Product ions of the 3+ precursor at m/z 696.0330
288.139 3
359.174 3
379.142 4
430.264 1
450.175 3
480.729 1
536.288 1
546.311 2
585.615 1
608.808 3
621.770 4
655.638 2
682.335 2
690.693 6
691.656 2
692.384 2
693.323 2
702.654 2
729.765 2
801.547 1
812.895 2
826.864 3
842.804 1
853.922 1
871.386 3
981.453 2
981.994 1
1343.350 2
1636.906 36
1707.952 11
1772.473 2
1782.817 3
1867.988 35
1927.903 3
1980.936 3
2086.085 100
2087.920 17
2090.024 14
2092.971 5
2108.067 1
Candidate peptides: no reliable match
Neutral mass: 2085.077 Da

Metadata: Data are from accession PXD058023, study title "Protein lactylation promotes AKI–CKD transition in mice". Material from Mus musculus was analysed. Conditions of this sample: material: kidney. Digest: trypsin. Which instrument? timsTOF Pro. Multiply charged fragments may be listed at their singly charged m/z, since the data were charge-deconvoluted.